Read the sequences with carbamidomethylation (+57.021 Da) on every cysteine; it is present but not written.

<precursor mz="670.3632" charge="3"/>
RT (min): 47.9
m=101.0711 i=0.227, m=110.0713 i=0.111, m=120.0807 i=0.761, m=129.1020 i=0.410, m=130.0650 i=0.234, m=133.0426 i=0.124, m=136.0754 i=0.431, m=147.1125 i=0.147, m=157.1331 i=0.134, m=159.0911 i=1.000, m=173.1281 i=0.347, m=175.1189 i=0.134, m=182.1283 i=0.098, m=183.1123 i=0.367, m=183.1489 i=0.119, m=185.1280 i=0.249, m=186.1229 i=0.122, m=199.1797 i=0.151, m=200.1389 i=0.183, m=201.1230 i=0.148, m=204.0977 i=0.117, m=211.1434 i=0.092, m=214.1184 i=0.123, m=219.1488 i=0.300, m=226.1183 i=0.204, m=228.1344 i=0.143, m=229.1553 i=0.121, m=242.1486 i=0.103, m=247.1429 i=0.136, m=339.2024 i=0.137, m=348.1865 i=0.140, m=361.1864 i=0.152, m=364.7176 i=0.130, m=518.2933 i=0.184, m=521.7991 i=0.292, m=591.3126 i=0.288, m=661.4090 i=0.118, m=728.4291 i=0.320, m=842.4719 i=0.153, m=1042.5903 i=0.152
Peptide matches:
  FVNVSGSLYTVNPIAVNSK (0.90)
Mods: none
Elemental formula: C91H145N23O28
Error: +2.4 ppm
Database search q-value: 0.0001
Neutral mass: 2008.068 Da
Residues whose order the peaks leave open: F1-V2, V4-Y9, T10-V11, P13-I14, A15-V16, N17-S18
Ions assigned:
m=101.0711 i=0.227 none, m=110.0713 i=0.111 none, m=120.0807 i=0.761 imm F, m=129.1020 i=0.410 y1-18, m=130.0650 i=0.234 none, m=133.0426 i=0.124 none, m=136.0754 i=0.431 imm Y, m=147.1125 i=0.147 y1, m=157.1331 i=0.134 none, m=159.0911 i=1.000 none, m=173.1281 i=0.347 none, m=175.1189 i=0.134 none, m=182.1283 i=0.098 none, m=183.1123 i=0.367 none, m=183.1489 i=0.119 none, m=185.1280 i=0.249 none, m=186.1229 i=0.122 none, m=199.1797 i=0.151 none, m=200.1389 i=0.183 none, m=201.1230 i=0.148 none, m=204.0977 i=0.117 none, m=211.1434 i=0.092 none, m=214.1184 i=0.123 none, m=219.1488 i=0.300 a2, m=226.1183 i=0.204 none, m=228.1344 i=0.143 none, m=229.1553 i=0.121 none, m=242.1486 i=0.103 none, m=247.1429 i=0.136 b2, m=339.2024 i=0.137 none, m=348.1865 i=0.140 y3, m=361.1864 i=0.152 b3, m=364.7176 i=0.130 y7^2, m=518.2933 i=0.184 y5, m=521.7991 i=0.292 y10^2, m=591.3126 i=0.288 none, m=661.4090 i=0.118 none, m=728.4291 i=0.320 y7, m=842.4719 i=0.153 y8, m=1042.5903 i=0.152 y10

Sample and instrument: The sample material stems from Arabidopsis thaliana. The sample: material: anthers; time: flower stage 12-15; genotype: wild type; extract: anti-FLAG immunoprecipitation. Cleaved with trypsin. The measurements used LTQ as the mass spectrometer and HCD for fragmentation.